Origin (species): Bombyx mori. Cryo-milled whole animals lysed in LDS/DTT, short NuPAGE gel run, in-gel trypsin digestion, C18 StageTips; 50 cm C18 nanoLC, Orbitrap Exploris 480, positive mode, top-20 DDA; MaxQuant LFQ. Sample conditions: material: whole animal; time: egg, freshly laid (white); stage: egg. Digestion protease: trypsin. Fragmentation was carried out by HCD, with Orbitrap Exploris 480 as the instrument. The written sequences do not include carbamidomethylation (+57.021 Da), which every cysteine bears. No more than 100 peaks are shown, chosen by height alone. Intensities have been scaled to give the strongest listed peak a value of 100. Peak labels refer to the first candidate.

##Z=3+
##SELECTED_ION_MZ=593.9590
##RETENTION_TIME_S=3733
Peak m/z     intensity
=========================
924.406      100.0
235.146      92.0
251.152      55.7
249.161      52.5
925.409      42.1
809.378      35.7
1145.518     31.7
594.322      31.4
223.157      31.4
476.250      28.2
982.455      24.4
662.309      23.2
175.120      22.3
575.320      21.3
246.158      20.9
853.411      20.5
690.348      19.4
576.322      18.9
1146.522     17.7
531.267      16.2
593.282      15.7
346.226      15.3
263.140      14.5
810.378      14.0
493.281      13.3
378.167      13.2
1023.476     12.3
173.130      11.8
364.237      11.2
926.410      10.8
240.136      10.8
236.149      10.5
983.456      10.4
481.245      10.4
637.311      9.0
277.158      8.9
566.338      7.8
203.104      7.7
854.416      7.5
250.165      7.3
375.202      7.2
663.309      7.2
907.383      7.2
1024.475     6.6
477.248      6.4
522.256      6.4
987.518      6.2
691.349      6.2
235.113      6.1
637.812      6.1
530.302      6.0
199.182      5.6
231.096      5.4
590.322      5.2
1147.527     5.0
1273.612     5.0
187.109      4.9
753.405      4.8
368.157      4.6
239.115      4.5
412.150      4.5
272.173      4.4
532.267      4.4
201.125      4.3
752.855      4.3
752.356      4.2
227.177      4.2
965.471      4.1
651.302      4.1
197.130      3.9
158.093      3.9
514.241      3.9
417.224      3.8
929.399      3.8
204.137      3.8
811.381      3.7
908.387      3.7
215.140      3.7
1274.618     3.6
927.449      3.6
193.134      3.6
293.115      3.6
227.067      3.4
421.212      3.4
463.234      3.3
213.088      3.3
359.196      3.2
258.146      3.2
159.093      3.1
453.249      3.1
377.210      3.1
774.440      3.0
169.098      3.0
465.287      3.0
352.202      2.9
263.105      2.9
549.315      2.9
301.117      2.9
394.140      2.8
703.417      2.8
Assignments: {"175.120": "y1+ +R", "246.158": "y2+ +A", "375.202": "y3+ +E", "476.250": "y4+ +T", "575.320": "y5+ +V", "690.348": "y6+ +D", "853.411": "y7+ +Y", "982.455": "y8+ +E", "1145.518": "y9+ +Y", "1273.612": "y10+ +K", "637.311": "y10++", "752.356": "y12++ +TE", "277.158": "b2+ +YL", "927.449": "b7+", "158.093": "y1-NH3+", "249.161": "a2+", "359.196": "TEK internal", "378.167": "YDV internal", "421.212": "EKY internal", "522.256": "TEKY internal", "250.165": "a2+ isotope", "637.812": "y10++ isotope", "691.349": "y6+ isotope", "752.855": "y12++ isotope", "854.416": "y7+ isotope", "983.456": "y8+ isotope", "1146.522": "y9+ isotope", "1147.527": "y9+ 2nd isotope", "1274.618": "y10+ isotope"}
Candidates, best first:
* YLTEKYEYDVTEAR (0.99)
Modifications: none
Molecular formula: C80H118N18O28
Theoretical neutral mass: 1778.8363 Da
Mass error: +10.6 ppm
Intensity explained: 32%
Neutral mass: 1778.855 Da
Order not fixed by the main ion series: Y1-L2, T3-E4